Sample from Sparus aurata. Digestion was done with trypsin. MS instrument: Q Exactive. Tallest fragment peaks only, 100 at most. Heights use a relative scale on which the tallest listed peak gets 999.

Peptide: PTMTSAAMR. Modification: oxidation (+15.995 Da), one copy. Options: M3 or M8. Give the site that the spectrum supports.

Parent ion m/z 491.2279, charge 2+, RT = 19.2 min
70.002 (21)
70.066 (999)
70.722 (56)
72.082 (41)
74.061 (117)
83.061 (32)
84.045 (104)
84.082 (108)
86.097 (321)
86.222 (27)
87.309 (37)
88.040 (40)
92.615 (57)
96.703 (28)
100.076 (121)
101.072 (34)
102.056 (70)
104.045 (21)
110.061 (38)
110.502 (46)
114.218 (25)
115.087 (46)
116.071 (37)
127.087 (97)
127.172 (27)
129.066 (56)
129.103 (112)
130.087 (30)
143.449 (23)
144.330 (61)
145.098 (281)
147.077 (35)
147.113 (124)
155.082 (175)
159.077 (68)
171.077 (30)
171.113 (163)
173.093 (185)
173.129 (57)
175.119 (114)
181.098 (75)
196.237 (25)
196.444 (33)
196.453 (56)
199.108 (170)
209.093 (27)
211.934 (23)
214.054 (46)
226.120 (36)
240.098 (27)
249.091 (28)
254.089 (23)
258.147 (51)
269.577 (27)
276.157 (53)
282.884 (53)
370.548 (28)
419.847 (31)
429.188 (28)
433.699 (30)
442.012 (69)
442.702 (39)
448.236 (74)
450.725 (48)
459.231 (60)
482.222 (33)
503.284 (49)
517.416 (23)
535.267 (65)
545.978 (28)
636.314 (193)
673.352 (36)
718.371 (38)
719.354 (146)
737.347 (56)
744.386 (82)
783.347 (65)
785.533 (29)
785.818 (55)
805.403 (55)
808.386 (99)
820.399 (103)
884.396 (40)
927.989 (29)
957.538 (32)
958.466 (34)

M3 bears the modification, and the peptide is PTM[+15.9949]TSAAMR. ion(s): y4 at 448.236, y5 at 535.267 and y6 at 636.314 | fits: M3 | does not fit: M8.

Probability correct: 99%
Labelled peaks: 70.066 (imm(P)) | 74.061 (imm(T)) | 171.113 (a2) | 175.119 (y1) | 181.098 (b2-H2O) | 199.108 (b2) | 433.699 (y8-H2O²⁺) | 442.702 (y8²⁺) | 448.236 (y4) | 459.231 (precursor-CH4SO²⁺) | 482.222 (precursor-H2O²⁺) | 535.267 (y5) | 636.314 (y6) | 719.354 (y7-CH4SO) | 783.347 (y7) | 820.399 (y8-CH4SO) | 884.396 (y8)